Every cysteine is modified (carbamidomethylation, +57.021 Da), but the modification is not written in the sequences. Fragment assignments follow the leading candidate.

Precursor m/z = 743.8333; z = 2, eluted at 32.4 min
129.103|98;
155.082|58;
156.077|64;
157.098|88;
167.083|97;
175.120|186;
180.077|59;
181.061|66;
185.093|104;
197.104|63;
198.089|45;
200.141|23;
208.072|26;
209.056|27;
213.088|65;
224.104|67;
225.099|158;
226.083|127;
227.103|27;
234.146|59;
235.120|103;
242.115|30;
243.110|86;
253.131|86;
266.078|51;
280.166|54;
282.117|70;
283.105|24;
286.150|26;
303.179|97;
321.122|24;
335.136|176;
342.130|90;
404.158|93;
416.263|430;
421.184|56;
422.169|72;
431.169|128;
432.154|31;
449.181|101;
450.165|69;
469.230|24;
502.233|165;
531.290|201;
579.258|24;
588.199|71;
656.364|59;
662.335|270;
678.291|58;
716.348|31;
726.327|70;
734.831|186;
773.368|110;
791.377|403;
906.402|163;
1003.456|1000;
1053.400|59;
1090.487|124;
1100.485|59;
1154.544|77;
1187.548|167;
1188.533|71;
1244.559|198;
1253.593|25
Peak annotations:
- int(GP), 155.08
- int(PS-CO), 157.10
- int(PS-H2O), 167.08
- y(1), 175.12
- int(PS), 185.09
- int(PD), 213.09
- int(GPS-H2O), 224.10
- b(2)-H2O, 225.10
- b(2)-NH3, 226.08
- int(GPS), 242.12
- b(2), 243.11
- b(3)-H2O, 282.12
- b(3)-NH3, 283.11
- y(2)-NH3, 286.15
- y(2), 303.18
- int(PDE), 342.13
- y(3), 416.26
- y(8)++, 502.23
- y(4), 531.29
- int(PDEMD), 588.20
- y(5), 662.34
- b(7)-H2O, 678.29
- precursor-H2O++, 734.83
- y(6)-H2O, 773.37
- y(6), 791.38
- y(7), 906.40
- y(8), 1003.46
- b(10)-H2O, 1053.40
- y(9), 1090.49
- y(10), 1187.55
- y(11), 1244.56
Interpretation: QNGPSPDEMDIQR, probability 99%
Modifications: none
Elemental formula: C59H95N19O24S
Theoretical neutral mass: 1485.6518 Da
Error: +0.2 ppm
Explained intensity: 71%
Taxon: Homo sapiens

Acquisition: The sample originates from Homo sapiens. Fragmentation mode: HCD.